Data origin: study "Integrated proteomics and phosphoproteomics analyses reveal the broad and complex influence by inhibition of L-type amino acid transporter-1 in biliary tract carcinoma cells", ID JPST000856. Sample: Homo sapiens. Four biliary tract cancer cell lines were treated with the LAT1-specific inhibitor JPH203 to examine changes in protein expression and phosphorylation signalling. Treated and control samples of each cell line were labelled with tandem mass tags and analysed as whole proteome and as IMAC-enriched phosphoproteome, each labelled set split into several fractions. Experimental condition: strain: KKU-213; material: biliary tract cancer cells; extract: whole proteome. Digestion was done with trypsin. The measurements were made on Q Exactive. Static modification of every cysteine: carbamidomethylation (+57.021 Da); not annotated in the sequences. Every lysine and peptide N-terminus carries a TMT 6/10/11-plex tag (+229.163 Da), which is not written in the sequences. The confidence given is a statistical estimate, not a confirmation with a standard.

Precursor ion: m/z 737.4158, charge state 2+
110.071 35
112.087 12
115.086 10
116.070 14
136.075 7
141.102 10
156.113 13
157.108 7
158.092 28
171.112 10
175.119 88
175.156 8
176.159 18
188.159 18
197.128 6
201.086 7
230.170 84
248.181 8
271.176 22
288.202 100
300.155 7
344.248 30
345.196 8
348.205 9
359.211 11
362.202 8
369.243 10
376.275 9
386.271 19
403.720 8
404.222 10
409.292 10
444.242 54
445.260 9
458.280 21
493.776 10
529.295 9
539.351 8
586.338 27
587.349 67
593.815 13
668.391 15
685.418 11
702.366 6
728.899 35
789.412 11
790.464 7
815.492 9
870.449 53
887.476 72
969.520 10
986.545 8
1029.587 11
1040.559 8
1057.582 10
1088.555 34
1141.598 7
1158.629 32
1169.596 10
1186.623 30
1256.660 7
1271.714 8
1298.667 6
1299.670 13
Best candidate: RGLESDVAELR, 99%
PTMs: only the fixed ones | Formula: C59[13C]4H109N18[15N]O21 | Calculated mass: 1472.8150 Da | Precursor error: +1.4 ppm | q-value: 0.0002 | Taxon: Homo sapiens | Observed mass: 1472.817 Da | Residues the ladder does not order: G2-E4, S5-D6
Fragment annotation: imm(R-NH3) (112.087); y1-H2O (157.108); y1-NH3 (158.092); GL internal (171.112); y1 (175.119); AE internal (201.086); cleaved tag (230.170); y2-NH3 (271.176); y2 (288.202); GLE internal (300.155); b1 (386.271); b6²⁺ (444.242); b7²⁺ (493.776); b8²⁺ (529.295); b3-NH3 (539.351); y5 (587.349); b9²⁺ (593.815); b4-NH3 (668.391); b4 (685.418); precursor-NH3²⁺ (728.899); y7 (789.412); b6-NH3 (870.449); b6 (887.476); b7-NH3 (969.520); b7 (986.545); a8 (1029.587); b8-NH3 (1040.559); b8 (1057.582); y10 (1088.555); a9 (1158.629); b9-NH3 (1169.596); b9 (1186.623)